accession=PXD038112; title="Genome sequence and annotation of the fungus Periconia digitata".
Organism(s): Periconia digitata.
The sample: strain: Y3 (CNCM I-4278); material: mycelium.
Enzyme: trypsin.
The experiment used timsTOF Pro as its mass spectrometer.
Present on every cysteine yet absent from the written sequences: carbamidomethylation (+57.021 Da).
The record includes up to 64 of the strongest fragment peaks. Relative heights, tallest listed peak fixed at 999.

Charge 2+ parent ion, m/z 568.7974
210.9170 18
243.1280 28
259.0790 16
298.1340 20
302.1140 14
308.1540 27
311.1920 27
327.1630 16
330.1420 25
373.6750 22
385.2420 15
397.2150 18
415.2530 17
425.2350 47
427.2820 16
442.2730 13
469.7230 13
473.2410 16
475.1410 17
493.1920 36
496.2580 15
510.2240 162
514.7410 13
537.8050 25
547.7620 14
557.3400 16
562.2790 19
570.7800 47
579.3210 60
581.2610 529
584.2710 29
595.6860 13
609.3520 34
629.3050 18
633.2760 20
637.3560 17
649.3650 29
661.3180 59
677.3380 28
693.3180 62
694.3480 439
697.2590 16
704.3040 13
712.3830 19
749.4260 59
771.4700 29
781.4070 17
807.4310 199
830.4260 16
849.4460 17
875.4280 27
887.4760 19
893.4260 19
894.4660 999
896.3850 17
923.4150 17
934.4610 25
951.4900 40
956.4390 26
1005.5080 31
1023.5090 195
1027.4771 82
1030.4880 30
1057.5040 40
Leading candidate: IESLLAYGDR
Estimated probability: 0.99
Could also be: -
Mods: none | Elemental formula: C50H81N13O17 | Calculated mass: 1135.5873 Da | Precursor mass error: -6.2 ppm | Share of listed intensity explained: 69% | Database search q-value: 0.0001 | Taxon: Periconia digitata | Measured neutral mass: 1135.580 Da
What each peak is: 243.1280: b2 | 330.1420: y3-NH3 | 385.2420: int SLLA | 425.2350: b4-H2O | 493.1920: y4-NH3 | 510.2240: y4 | 581.2610: y5 | 609.3520: b6-H2O | 677.3380: y6-NH3 | 694.3480: y6 | 807.4310: y7 | 894.4660: y8 | 1005.5080: y9-H2O | 1023.5090: y9